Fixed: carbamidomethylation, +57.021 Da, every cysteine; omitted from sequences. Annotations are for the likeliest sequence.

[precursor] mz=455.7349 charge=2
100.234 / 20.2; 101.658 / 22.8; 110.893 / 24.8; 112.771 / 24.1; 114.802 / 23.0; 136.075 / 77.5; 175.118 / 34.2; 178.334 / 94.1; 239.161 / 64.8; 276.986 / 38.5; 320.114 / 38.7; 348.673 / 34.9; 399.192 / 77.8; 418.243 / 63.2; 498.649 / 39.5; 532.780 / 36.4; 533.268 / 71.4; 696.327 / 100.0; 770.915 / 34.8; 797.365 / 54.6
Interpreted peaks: 175.118 (y1 +R), 418.243 (y3 +KD), 533.268 (y4 +D), 696.327 (y5 +Y), 348.673 (y5++), 797.365 (y6 +T), 399.192 (y6++), 136.075 (imm Y)
Top candidate: LTYDKDR (99%)
PTMs: none
Formula: C39H63N11O14
Monoisotopic mass: 909.4556 Da
Explained intensity: 53%
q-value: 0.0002
From protein: UPF0434 protein VC_1876 (VC_1876, Q9KQX1)
Residues: 18-24
Species: Vibrio cholerae
Observed mass: 909.455 Da
Order taken from the database: K5-D6

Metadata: The sample was obtained from Vibrio cholerae O1 biovar El Tor str. N16961. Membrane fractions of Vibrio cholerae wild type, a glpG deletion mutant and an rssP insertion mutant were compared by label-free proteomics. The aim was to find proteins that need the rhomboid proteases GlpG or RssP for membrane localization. Sample details: strain: N16961; material: membrane fraction; fraction: gel band 10. Digestion of the proteins employed trypsin. Acquisition instrument: Orbitrap Fusion Lumos.